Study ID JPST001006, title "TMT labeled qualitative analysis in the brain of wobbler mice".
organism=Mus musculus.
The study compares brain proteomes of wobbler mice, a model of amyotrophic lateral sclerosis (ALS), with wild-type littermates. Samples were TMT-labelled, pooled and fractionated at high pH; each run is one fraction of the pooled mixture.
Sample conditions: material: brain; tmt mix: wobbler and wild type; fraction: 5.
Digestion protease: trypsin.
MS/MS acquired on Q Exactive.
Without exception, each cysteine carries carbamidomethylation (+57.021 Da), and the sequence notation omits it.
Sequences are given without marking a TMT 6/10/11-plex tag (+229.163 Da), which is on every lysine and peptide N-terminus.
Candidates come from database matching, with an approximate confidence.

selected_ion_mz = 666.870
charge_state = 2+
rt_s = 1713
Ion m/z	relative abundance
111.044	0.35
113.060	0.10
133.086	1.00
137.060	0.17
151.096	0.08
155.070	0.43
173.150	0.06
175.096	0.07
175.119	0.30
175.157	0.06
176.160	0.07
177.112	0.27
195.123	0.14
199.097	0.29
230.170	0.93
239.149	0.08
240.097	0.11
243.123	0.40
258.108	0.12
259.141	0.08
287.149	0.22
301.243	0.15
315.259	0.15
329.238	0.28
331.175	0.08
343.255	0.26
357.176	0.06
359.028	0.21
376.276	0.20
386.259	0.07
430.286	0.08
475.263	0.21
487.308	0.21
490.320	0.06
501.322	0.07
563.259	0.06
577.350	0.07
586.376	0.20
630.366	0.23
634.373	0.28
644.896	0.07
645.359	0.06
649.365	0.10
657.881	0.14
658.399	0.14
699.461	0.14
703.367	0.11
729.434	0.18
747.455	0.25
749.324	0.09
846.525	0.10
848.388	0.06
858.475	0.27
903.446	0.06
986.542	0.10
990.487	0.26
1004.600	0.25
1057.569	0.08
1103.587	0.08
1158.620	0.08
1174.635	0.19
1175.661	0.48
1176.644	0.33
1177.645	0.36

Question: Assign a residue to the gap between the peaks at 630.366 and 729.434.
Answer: The interval measures 99.068 and matches valine (V), residue mass 99.068.

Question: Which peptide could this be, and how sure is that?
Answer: LSAEVEQATR
Certainty: confident, 99%

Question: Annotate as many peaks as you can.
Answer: {"y1": 175.12, "whole tag": 230.17, "y2-NH3": 259.14, "a1": 315.26, "b1": 343.26, "internal VEQ": 357.18, "b2": 430.29, "y4": 475.26, "b3": 501.32, "b4": 630.37, "y6": 703.37, "b5": 729.43, "b6": 858.48, "y8": 903.45, "b7": 986.54, "y9": 990.49, "b8": 1057.57, "b9": 1158.62}

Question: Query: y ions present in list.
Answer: y1, y4, y6, y8 and y9.